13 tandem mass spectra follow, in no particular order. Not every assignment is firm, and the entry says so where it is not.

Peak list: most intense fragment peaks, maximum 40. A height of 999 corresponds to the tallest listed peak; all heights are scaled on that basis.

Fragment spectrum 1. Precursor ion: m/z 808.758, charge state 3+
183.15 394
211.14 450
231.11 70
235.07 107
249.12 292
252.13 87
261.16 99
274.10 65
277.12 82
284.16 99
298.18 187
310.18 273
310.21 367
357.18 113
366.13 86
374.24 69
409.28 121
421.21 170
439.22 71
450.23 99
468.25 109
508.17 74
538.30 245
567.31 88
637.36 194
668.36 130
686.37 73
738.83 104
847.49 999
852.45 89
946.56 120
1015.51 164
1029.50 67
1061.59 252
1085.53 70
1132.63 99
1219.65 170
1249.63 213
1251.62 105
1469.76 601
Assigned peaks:
mz,ion
252.13,b3-H2O
274.10,SAD internal
298.18,PLS internal
310.18,y2
310.21,VPL internal
409.28,VPLV internal
421.21,y3-H2O
439.22,y3
637.36,y5
847.49,y7
946.56,y8
1061.59,y9
1132.63,y10
1219.65,y11
Sequences that fit:
1. ATPLSSTVTLSM(ox)SADVPLVVEYK [0.90]

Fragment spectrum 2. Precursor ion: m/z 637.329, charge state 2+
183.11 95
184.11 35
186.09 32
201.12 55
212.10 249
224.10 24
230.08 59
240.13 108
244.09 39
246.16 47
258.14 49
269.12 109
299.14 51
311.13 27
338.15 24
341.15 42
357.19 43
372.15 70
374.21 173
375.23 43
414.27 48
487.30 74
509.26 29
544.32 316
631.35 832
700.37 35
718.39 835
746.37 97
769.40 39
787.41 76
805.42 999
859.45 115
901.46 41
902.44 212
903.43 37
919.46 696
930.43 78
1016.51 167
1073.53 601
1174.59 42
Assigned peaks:
mz,ion
183.11,b2-H2O
184.11,PN-CO internal
201.12,b2
212.10,PN internal
240.13,b3-H2O
246.16,y2
258.14,b3
269.12,GPN internal
299.14,PNS internal
357.19,y3-NH3
374.21,y3
487.30,y4
544.32,y5
631.35,y6
700.37,y7-H2O
718.39,y7
787.41,y8-H2O
805.42,y8
902.44,y9-NH3
919.46,y9
1016.51,y10
1073.53,y11
1174.59,y12
Sequences that fit:
1. VTGPNSSSGIQAR [0.99]

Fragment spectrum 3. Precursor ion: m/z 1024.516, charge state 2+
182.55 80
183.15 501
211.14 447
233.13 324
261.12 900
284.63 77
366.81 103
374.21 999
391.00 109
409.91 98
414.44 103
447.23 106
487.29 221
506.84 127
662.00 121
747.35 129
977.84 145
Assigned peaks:
mz,ion
183.15,a2
211.14,b2
233.13,PY-CO internal
261.12,PY internal
374.21,b3
447.23,y4
487.29,b4
747.35,y6
Sequences that fit:
1. IPYLPITNFNQNWQDGK [0.90]

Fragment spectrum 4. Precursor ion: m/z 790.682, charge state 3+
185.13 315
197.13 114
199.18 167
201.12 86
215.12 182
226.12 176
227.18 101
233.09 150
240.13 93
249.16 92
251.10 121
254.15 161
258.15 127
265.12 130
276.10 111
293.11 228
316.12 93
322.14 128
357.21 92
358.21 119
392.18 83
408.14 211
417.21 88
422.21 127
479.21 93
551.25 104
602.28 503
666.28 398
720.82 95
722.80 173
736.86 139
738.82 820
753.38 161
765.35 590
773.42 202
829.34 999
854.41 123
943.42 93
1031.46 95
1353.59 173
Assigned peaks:
mz,ion
185.13,b2
258.15,y2-NH3
316.12,AED internal
392.18,VYE internal
408.14,EYD internal
422.21,y3
479.21,YDSI internal
551.25,y4
602.28,y5-CH4SO
666.28,y5
753.38,b8-H2O
765.35,y6-CH4SO
829.34,y6
Sequences that fit:
1. ALAEDATVYEYDSIYDEM(ox)QK [0.90]

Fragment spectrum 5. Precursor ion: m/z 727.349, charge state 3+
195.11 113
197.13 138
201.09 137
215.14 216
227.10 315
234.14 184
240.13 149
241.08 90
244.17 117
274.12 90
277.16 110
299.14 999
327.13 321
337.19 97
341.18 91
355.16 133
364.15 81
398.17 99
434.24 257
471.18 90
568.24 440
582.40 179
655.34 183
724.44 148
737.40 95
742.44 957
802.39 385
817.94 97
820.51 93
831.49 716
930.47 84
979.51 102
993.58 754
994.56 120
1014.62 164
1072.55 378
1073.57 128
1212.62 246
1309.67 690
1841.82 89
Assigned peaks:
mz,ion
299.14,a2
327.13,b2
355.16,PEQ internal
364.15,YAE internal
398.17,b3
471.18,PGNSD internal
568.24,PPGNSD internal
655.34,y12(2+)
724.44,y6-H2O
742.44,y6
1212.62,y11
1309.67,y12
Sequences that fit:
1. YYAELC(cam)APPGNSDPEQLKK [0.90]

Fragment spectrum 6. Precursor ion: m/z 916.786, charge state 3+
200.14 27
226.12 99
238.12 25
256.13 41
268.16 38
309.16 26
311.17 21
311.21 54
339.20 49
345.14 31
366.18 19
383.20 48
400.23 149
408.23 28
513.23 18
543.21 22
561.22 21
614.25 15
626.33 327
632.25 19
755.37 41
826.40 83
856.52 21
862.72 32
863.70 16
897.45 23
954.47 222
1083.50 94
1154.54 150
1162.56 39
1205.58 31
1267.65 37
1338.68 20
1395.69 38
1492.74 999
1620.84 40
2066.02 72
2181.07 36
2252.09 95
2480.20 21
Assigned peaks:
mz,ion
200.14,AK internal
226.12,PQ internal
238.12,PAS-H2O internal
256.13,PAS internal
268.16,b3
311.21,a4
339.20,b4
345.14,SAAD internal
383.20,y3-NH3
400.23,y3
408.23,b5-H2O
513.23,PASAAD internal
626.33,y5
755.37,y6
826.40,y7
897.45,y8
954.47,y9
1083.50,y10
1154.54,y11
1205.58,y25(2+)
1338.68,y13
1395.69,y14
1492.74,y15
1620.84,y16
2066.02,y21
2181.07,y22
2252.09,y23
Sequences that fit:
1. LGPASAADTGSEAKPGALAEGAAEPEPQR [0.99]

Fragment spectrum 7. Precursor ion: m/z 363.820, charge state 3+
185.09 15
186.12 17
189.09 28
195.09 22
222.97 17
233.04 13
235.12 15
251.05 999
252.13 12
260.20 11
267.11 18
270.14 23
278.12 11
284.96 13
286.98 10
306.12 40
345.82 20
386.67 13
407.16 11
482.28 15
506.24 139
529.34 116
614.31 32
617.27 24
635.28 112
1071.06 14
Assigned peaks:
mz,ion
386.67,y6(2+)
506.24,y4
617.27,y5-H2O
635.28,y5
Sequences that fit:
1. MEGHEAMER [0.90]

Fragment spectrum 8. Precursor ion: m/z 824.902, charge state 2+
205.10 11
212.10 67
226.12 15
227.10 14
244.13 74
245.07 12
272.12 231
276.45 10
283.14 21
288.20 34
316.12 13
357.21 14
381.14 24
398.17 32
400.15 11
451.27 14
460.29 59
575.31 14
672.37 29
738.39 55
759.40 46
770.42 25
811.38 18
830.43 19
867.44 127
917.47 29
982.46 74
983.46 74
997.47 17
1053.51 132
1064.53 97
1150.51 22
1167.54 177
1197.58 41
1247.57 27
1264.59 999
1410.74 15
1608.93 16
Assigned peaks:
mz,ion
212.10,PN internal
244.13,a3
245.07,DE internal
272.12,b3
283.14,PNA internal
288.20,y2
316.12,ADE internal
398.17,PNAD internal
451.27,y3
738.39,y5
867.44,y6
982.46,y7
983.46,y7 13C
1053.51,y8
1150.51,y9-NH3
1167.54,y9
1247.57,y10-NH3
1264.59,y10
Sequences that fit:
1. GDVLPNADETWYLR [0.99]

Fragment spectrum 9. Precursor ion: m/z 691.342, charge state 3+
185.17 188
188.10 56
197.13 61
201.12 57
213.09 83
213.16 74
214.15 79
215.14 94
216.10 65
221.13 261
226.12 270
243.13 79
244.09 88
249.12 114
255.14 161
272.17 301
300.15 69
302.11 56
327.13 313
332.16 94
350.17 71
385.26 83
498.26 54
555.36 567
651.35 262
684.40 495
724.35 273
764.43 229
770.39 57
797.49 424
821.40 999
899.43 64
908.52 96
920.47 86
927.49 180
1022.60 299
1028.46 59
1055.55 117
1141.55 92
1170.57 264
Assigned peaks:
mz,ion
213.09,DP internal
215.14,LE-CO internal
221.13,a2
226.12,PQ internal
243.13,LE internal
244.09,EGG internal
249.12,b2
255.14,y2-NH3
272.17,y2
300.15,LEG internal
327.13,PGGD internal
332.16,b3-H2O
350.17,b3
385.26,y3
555.36,y5
684.40,y6
797.49,y7
908.52,y8-NH3
1022.60,y9
Sequences that fit:
1. TFTMEGGPGGDPQLEGLIPR [0.90]

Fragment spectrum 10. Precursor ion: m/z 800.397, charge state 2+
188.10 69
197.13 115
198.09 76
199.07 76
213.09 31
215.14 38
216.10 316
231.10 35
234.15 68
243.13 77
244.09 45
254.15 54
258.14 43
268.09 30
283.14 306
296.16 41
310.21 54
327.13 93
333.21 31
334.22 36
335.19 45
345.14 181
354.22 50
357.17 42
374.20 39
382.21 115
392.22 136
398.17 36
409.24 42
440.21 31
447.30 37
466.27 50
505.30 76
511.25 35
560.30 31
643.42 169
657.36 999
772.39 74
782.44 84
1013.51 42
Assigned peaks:
mz,ion
188.10,a2
198.09,b2-H2O
199.07,b2-NH3
213.09,DP internal
215.14,EL-CO internal
216.10,b2
231.10,TE internal
243.13,EL internal
244.09,QD internal
258.14,y2-H2O
283.14,PGQ internal
327.13,b3-H2O
345.14,b3
357.17,LQD internal
382.21,PGQV internal
398.17,QDPG internal
440.21,b4-H2O
511.25,PGQVE internal
560.30,y5
657.36,y6
772.39,y7
1013.51,y9
Sequences that fit:
1. NTELELQDPGQVEK [0.90]

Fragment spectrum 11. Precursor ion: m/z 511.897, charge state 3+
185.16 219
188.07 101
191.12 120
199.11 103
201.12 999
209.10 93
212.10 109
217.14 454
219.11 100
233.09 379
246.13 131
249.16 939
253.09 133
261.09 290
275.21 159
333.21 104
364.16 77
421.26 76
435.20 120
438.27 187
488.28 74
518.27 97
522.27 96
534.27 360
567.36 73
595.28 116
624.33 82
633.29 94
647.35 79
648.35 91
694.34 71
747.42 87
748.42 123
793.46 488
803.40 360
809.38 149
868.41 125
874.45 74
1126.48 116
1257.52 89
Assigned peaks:
mz,ion
249.16,a2
275.21,y2
438.27,y3
624.33,y5
868.41,y7
1126.48,y9
1257.52,y10
Sequences that fit:
1. YLMEEDEDAYKK [0.99]

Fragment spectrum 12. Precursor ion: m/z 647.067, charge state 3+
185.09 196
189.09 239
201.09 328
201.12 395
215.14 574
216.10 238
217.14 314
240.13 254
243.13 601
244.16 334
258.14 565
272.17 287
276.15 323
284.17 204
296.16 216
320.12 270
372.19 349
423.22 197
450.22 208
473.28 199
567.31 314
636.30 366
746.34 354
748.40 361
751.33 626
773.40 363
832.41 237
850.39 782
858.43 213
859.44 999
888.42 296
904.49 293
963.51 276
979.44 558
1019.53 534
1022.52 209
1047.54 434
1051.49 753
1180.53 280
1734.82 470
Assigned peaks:
mz,ion
215.14,b2
Sequences that fit:
1. LTLTRTIGGPLLTATLLGK [0.60]

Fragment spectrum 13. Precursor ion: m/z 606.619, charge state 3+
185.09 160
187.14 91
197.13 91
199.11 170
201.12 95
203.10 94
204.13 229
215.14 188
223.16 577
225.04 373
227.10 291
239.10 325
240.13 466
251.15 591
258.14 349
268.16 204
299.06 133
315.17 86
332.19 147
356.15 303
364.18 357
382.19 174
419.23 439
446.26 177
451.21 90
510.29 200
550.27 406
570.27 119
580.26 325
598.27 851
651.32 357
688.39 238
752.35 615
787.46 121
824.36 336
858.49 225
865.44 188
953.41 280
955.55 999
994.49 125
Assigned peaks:
mz,ion
185.09,TT-H2O internal
187.14,IT-CO internal
197.13,IT-H2O internal
199.11,EP-CO internal
203.10,TT internal
215.14,IT internal
223.16,a2
227.10,EP internal
251.15,b2
258.14,y2-NH3
315.17,y3-NH3
332.19,y3
356.15,EPE internal
364.18,b3-H2O
382.19,b3
419.23,y4
451.21,b4-H2O
550.27,y5
570.27,a5
580.26,b5-H2O
598.27,b5
651.32,y6
752.35,y7
824.36,b7
865.44,y8
953.41,b8
994.49,y9
Sequences that fit:
1. HIMSEPEEITTMSGQK [0.99]

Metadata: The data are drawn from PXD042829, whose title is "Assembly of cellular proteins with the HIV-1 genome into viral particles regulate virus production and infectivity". The biological material was derived from Homo sapiens. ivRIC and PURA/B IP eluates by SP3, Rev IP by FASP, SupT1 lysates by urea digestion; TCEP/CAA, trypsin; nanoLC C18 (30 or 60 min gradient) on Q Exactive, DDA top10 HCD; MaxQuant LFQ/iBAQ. Digestion of the proteins employed trypsin. The instrument used was Q Exactive. Note that fragments of known charge are reported as if singly charged.